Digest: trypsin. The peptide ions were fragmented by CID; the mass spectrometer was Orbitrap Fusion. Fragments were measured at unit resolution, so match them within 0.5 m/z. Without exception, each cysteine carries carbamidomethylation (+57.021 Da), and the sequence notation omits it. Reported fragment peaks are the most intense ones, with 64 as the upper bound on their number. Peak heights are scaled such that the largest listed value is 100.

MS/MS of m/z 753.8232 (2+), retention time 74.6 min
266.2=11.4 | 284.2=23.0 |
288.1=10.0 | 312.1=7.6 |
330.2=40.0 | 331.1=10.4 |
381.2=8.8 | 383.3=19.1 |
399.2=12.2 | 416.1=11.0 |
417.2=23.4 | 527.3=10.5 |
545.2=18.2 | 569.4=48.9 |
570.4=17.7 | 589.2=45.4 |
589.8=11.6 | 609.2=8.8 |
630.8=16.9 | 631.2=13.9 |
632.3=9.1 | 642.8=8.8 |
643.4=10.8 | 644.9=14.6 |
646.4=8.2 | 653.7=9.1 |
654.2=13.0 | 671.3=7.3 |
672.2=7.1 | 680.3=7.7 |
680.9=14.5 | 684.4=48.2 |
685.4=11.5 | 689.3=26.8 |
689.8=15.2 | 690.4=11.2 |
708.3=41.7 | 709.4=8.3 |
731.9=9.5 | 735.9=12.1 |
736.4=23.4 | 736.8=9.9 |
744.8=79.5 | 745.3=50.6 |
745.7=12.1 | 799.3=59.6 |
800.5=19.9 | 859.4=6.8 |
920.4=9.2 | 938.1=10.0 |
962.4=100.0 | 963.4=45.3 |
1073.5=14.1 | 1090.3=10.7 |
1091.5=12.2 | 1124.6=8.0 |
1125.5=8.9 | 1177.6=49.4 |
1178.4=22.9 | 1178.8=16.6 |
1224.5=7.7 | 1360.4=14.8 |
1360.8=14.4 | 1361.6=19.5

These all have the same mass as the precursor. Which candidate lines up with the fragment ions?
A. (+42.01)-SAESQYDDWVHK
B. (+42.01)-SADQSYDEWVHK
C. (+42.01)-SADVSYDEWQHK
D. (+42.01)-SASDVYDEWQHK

A, namely (+42.01)-SAESQYDDWVHK.

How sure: secure, 99%
Explained peaks: y2-H2O at 266.2, y2 at 284.2, b3-H2O at 312.1, b3 at 330.2, y3 at 383.3, b4-H2O at 399.2, b4 at 417.2, b5-H2O at 527.3, b5 at 545.2, y4 at 569.4, y4 isotope at 570.4, y9 2+ at 589.2, y5 at 684.4, y5 isotope at 685.4, y11 2+ at 689.3, b6 at 708.3, b6 isotope at 709.4, parent-H2O 2+ at 744.8, y6 at 799.3, y6 isotope at 800.5, b8-H2O at 920.4, y7 at 962.4, y7 isotope at 963.4, y8-NH3 at 1073.5, b9 at 1124.6, y9 at 1177.6, y9 isotope at 1178.4